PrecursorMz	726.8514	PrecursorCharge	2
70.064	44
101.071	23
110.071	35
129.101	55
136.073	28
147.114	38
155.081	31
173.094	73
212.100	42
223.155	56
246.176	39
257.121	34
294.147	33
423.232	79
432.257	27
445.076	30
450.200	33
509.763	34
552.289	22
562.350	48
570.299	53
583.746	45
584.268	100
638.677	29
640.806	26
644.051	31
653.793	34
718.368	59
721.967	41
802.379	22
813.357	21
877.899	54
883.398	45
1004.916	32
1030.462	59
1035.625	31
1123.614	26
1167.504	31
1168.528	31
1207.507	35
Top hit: TALHFAC(+57.02)GYGEVK - near certain, 99%
Modified residues: carbamidomethylation on C7
Formula: C65H97N17O19S
Calculated monoisotopic mass: 1451.6867 Da
Bonds covered: 6 of 12
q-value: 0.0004
Residues whose order the peaks leave open: T1-A2, A6-E11
Peak assignments:
70.064	44 <unassigned>
101.071	23 <unassigned>
110.071	35 <H immonium>
129.101	55 <y1-H2O>
136.073	28 <Y immonium>
147.114	38 <y1>
155.081	31 <b2-H2O>
173.094	73 <b2>
212.100	42 <unassigned>
223.155	56 <unassigned>
246.176	39 <unassigned>
257.121	34 <unassigned>
294.147	33 <unassigned>
423.232	79 <b4>
432.257	27 <unassigned>
445.076	30 <unassigned>
450.200	33 <unassigned>
509.763	34 <unassigned>
552.289	22 <b5-H2O>
562.350	48 <unassigned>
570.299	53 <b5>
583.746	45 <unassigned>
584.268	100 <y10++>
638.677	29 <unassigned>
640.806	26 <y11++>
644.051	31 <unassigned>
653.793	34 <b12++>
718.368	59 <unassigned>
721.967	41 <unassigned>
802.379	22 <unassigned>
813.357	21 <unassigned>
877.899	54 <unassigned>
883.398	45 <y8>
1004.916	32 <unassigned>
1030.462	59 <y9>
1035.625	31 <unassigned>
1123.614	26 <unassigned>
1167.504	31 <y10>
1168.528	31 <unassigned>
1207.507	35 <b11>

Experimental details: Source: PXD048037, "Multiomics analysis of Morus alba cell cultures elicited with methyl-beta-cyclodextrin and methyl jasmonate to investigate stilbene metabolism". Sample from Morus alba. The sample: material: suspension culture cells; extract: total protein, phenol extraction, tryptic digest; time: 24 h. Digestion of the proteins employed trypsin. The measurements used 6550 iFunnel Q-TOF LC/MS as the mass spectrometer and CID for fragmentation.